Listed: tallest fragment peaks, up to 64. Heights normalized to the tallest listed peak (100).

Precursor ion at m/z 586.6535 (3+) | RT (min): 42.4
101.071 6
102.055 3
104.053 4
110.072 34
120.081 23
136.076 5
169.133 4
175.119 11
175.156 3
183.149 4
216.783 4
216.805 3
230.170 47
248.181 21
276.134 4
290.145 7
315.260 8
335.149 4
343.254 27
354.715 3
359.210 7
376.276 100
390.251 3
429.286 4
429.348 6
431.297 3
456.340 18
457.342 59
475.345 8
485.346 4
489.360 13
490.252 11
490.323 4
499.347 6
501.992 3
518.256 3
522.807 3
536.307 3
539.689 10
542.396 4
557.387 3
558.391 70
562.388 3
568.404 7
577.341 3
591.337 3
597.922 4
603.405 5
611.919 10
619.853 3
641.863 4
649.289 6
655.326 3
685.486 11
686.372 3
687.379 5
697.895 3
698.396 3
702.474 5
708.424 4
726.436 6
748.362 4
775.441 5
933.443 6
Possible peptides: {"(+229.16)-IPQGTVGQVMLDDR": "90%"}
PTMs: a TMT 6/10/11-plex tag on the N-terminus | Elemental formula: C72[13C]4H129N20[15N]O24S | Theoretical neutral mass: 1756.9345 Da | Bond coverage: 8 of 13
Fragment assignments:
m/z 230.17: intact tag
m/z 343.25: b1
m/z 175.12: y1
m/z 315.26: a1
m/z 290.15: y2
m/z 726.44: b5
m/z 101.07: immonium Q
m/z 649.29: y5
m/z 933.44: y8
m/z 708.42: b5-H2O
m/z 104.05: immonium M
m/z 748.36: y6
m/z 518.26: y4

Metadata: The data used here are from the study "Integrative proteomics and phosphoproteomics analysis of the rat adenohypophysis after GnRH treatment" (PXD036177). The origin of the sample is Rattus norvegicus. The protein sample was treated with trypsin for digestion. Run on Q Exactive HF, fragmented with HCD.